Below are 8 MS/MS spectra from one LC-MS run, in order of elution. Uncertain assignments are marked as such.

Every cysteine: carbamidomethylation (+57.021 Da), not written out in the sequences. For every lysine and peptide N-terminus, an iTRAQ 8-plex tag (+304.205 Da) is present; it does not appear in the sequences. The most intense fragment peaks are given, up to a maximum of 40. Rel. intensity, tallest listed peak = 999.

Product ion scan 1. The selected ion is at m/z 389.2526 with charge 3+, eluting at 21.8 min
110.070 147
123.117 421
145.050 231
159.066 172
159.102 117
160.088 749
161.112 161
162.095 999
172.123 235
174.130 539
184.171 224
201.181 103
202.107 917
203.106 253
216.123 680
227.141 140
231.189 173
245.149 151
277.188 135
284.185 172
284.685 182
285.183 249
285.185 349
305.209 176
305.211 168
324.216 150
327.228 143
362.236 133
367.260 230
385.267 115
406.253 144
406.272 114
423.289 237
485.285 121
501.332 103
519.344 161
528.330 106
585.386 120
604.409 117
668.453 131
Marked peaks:
110.070 → imm(H)
305.211 → intact tag
ID: AVVLHPLL (prob. 60%)

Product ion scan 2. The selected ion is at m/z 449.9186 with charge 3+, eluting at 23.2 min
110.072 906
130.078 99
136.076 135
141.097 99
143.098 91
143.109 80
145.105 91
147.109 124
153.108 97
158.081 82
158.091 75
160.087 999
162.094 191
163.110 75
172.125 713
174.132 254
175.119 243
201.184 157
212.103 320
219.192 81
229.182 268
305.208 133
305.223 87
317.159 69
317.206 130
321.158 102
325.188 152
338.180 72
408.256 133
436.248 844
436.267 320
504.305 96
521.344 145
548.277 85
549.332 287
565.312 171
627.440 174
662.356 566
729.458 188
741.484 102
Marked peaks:
175.119 → y1 +R
338.180 → y2 +Y
565.312 → y4 +NL
662.356 → y5 +P
436.248 → b1 +M
549.332 → b2 +I
158.091 → y1-NH3
321.158 → y2-NH3
548.277 → y4-NH3
408.256 → a1
521.344 → a2
212.103 → int PN
110.072 → imm(H)
136.076 → imm(Y)
305.208 → intact tag
ID: MIHPNLYR (prob. 99%)
Theoretical neutral mass: 1346.7436 Da
Intensity explained: 47%
Bonds covered: 6 of 7
Order not fixed by the main ion series: N5-L6

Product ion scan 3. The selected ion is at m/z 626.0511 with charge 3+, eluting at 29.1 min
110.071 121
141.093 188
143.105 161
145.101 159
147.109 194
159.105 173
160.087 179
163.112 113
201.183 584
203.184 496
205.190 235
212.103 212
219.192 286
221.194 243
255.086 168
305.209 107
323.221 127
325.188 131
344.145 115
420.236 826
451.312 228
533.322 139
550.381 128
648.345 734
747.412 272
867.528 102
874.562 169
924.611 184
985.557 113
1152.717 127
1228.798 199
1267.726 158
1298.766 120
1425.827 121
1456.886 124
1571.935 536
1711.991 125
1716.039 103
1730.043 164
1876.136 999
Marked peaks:
451.312 → y1 +K
550.381 → y2 +V
874.562 → y5 +PNI
1228.798 → y8 +VVR
1456.886 → y10 +ID
420.236 → b1 +D
533.322 → b2 +I
648.345 → b3 +D
747.412 → b4 +V
1425.827 → b10
985.557 → b6-NH3
1876.136 → precursor
305.209 → intact tag
ID: DIDVVRPNIVK (prob. 99%)
Theoretical neutral mass: 1875.1403 Da
Intensity explained: 43%
Bonds covered: 7 of 10
Order not fixed by the main ion series: V5-R6, P7-I9

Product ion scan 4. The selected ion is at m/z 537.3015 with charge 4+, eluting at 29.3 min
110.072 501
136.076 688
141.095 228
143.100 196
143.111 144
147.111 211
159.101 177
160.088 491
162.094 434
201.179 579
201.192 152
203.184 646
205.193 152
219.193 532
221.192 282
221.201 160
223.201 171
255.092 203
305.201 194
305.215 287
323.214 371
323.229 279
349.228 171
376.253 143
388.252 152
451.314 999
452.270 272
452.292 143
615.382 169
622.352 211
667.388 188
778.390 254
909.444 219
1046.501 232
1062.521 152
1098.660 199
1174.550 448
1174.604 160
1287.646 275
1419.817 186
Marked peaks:
1419.817 → y10
622.352 → b3-H2O
305.215 → intact tag
ID: FTSSPGLSTEDLKR (prob. 60%)

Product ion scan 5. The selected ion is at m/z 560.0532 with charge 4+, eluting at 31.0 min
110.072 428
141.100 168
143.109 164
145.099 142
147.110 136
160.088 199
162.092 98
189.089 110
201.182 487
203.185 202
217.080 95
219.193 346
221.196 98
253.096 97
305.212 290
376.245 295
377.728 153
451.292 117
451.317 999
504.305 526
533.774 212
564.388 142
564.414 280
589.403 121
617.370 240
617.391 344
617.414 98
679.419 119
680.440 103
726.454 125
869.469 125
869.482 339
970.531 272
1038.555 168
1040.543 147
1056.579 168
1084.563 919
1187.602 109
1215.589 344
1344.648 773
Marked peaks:
451.317 → y1 +K
679.419 → y3 +DL
376.245 → b1 +A
504.305 → b2 +Q
617.391 → b3 +L
377.728 → b4^2+ +H
869.482 → b5 +D
970.531 → b6 +T
1084.563 → b7 +N
1215.589 → b8 +M
1344.648 → b9 +E
533.774 → b7-H2O^2+
589.403 → a3
217.080 → int DT
110.072 → imm(H)
305.212 → intact tag
ID: AQLHDTNMELTDLK (prob. 99%)
Theoretical neutral mass: 2236.1983 Da
Intensity explained: 60%
Bonds covered: 11 of 13
Order not fixed by the main ion series: L10-T11, D12-L13

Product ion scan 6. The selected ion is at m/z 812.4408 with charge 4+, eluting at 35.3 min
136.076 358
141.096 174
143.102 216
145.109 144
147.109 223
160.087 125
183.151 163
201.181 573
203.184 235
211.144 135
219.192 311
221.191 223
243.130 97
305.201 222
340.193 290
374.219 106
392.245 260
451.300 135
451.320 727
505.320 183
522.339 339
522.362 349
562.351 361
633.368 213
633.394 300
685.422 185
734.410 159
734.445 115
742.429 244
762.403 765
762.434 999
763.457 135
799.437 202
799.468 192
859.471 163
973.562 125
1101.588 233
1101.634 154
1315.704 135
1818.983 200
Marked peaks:
451.320 → y1 +K
522.362 → y2 +A
685.422 → y3 +Y
742.429 → y4 +G
799.468 → y5 +G
1818.983 → y12
392.245 → b1 +S
505.320 → b2 +L
562.351 → b3 +G
633.394 → b4 +A
762.434 → b5 +E
859.471 → b6 +P
1101.588 → b8 +LE
1315.704 → b10 +VD
183.151 → int PL-CO
211.144 → int PL
136.076 → imm(Y)
ID: SLGAEPLEVDLKESGEGQGGYAK (prob. 99%)
Theoretical neutral mass: 3245.7548 Da
Intensity explained: 50%
Bonds covered: 14 of 22
Order not fixed by the main ion series: L7-E8, V9-D10, K12-Q18

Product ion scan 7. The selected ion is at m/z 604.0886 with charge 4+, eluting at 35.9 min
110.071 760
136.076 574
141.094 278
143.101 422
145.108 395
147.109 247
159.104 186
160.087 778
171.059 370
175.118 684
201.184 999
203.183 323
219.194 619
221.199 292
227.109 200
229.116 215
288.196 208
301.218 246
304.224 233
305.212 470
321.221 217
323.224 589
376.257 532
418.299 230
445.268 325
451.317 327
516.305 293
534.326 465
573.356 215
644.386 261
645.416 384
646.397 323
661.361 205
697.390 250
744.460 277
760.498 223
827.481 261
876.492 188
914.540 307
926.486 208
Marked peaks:
175.118 → y1 +R
376.257 → b1 +A
534.326 → b3 +SA
697.390 → b4 +Y
926.486 → y8-NH3
445.268 → b2-H2O
516.305 → b3-H2O
136.076 → imm(Y)
305.212 → intact tag
ID: ASAYNNLKGNLQNLER (prob. 90%)
Theoretical neutral mass: 2412.3335 Da
Intensity explained: 26%
Bonds covered: 4 of 15
Order not fixed by the main ion series: S2-A3, N5-E15

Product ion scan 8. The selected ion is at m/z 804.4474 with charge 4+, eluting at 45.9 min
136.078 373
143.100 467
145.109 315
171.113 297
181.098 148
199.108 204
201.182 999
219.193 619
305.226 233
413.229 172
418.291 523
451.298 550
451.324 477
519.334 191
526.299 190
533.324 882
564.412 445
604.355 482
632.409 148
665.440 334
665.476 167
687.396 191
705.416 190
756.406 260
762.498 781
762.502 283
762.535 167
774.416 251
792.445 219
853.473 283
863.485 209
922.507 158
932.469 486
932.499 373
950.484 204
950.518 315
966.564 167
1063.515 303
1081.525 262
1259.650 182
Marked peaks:
451.324 → y1 +K
564.412 → y2 +I
665.440 → y3 +T
762.502 → y4 +P
418.291 → b1 +I
533.324 → b2 +D
604.355 → b3 +A
705.416 → b4 +T
792.445 → b5 +S
863.485 → b6 +A
950.518 → b7 +S
526.299 → y7-H2O^2+
966.564 → y12-H2O^2+
687.396 → b4-H2O
774.416 → b5-H2O
932.499 → b7-H2O
171.113 → int PT-CO
181.098 → int PT-H2O
199.108 → int PT
136.078 → imm(Y)
ID: IDATSASMLASKFDVSGYPTIK (prob. 99%)
Theoretical neutral mass: 3213.7723 Da
Intensity explained: 49%
Bonds covered: 11 of 21
Order not fixed by the main ion series: M8-Y18

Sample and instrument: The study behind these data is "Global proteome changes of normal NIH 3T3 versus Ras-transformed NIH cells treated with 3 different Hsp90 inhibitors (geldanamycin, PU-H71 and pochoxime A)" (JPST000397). The biological source of the sample is Mus musculus. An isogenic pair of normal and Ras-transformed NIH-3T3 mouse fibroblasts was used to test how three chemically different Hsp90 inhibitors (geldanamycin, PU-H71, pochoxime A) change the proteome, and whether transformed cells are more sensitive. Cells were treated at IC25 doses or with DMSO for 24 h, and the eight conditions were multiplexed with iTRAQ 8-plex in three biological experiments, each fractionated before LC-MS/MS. Sample details: material: cultured fibroblast cells; time: 24 h treatment; medium: DMEM with 10% fetal bovine serum; mixed in run: normal NIH-3T3 and Ras-transformed NIH-3T3 cells treated with vehicle (DMSO), geldanamycin, PU-H71 or pochoxime A. The protease used was trypsin. Run on TripleTOF 5600.